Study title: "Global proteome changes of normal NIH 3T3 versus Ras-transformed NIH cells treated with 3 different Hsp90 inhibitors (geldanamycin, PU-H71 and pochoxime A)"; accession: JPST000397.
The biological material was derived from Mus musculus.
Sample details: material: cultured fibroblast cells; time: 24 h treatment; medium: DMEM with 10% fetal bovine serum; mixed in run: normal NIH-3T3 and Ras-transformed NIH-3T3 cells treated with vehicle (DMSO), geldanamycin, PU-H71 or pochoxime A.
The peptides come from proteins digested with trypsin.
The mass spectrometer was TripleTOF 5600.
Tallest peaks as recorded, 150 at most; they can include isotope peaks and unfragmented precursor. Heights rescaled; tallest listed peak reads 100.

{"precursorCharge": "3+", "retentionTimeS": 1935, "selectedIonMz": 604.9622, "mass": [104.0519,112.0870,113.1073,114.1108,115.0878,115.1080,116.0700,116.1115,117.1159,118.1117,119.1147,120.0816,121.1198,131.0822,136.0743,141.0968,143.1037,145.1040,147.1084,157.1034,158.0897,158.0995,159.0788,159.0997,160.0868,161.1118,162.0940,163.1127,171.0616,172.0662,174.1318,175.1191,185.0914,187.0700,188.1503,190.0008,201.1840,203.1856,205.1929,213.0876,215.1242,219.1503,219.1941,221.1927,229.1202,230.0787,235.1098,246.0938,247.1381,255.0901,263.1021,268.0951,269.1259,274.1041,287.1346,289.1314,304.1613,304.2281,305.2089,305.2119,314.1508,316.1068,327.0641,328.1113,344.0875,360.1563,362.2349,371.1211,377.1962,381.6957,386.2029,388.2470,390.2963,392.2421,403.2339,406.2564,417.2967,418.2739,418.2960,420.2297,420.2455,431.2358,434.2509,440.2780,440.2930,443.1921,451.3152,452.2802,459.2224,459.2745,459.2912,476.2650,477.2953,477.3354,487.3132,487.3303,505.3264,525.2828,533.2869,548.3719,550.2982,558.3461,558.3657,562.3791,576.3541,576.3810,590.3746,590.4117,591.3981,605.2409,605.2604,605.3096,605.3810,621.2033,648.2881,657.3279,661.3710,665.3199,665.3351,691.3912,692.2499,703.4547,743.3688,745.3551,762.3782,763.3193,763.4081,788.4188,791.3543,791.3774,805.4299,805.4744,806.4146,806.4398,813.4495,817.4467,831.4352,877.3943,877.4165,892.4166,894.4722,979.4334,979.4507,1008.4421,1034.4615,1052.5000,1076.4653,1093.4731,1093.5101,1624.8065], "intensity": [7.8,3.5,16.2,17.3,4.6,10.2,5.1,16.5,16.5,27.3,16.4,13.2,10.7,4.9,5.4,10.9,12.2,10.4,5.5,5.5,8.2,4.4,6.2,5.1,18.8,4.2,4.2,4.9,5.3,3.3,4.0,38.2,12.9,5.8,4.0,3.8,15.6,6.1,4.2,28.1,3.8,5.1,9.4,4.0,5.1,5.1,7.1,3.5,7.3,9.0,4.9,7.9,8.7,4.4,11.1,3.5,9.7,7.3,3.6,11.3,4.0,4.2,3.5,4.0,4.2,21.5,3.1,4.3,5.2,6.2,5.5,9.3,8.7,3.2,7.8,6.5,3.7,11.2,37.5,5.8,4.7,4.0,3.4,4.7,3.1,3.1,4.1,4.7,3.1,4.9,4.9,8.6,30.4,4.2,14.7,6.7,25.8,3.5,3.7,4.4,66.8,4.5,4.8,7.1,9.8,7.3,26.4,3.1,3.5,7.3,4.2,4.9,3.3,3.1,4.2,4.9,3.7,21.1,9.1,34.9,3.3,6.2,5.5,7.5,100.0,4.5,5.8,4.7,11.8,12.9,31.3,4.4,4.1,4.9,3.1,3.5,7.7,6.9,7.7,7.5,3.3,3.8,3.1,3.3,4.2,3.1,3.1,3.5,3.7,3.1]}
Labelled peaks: [(175.1191, "y1 +R"), (304.1613, "y2 +E"), (403.2339, "y3 +V"), (550.2982, "y4 +F"), (665.3199, "y5 +D"), (762.3782, "y6 +P"), (381.6957, "y6 2+"), (877.3943, "y7 +D"), (1008.4421, "y8 +M"), (418.2960, "b1 +[+304.2054]-L"), (505.3264, "b2 +S"), (691.3912, "b4 +AD"), (805.4299, "b5 +N"), (158.0897, "y1-NH3"), (287.1346, "y2-NH3"), (386.2029, "y3-NH3"), (648.2881, "y5-NH3"), (745.3551, "y6-NH3"), (487.3132, "b2-H2O"), (558.3461, "b3-H2O"), (788.4188, "b5-NH3"), (1034.4615, "b7-NH3"), (390.2963, "a1"), (477.3354, "a2"), (548.3719, "a3"), (185.0914, "int. DP-CO"), (187.0700, "int. AD"), (213.0876, "int. DP"), (229.1202, "int. VE"), (230.0787, "int. DN"), (235.1098, "int. DF-CO"), (263.1021, "int. DF"), (274.1041, "int. SAD"), (328.1113, "int. DPD"), (360.1563, "int. PDF"), (459.2224, "int. PDFV"), (104.0519, "M immonium"), (112.0870, "R-NH3 immonium"), (305.2119, "tag ion"), (113.1073, "reporter ion"), (114.1108, "reporter ion"), (115.1080, "reporter ion"), (116.1115, "reporter ion"), (117.1159, "reporter ion"), (118.1117, "reporter ion"), (119.1147, "reporter ion"), (121.1198, "reporter ion"), (806.4398, "b5 13C")]
Putative peptide: [+304.2054]-LSADNMDPDFVER
Confidence in the match: confident, 99%
Mass error: -1.0 ppm | Bond coverage: 11 of 12 | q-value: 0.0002 | Measured neutral mass: 1811.865 Da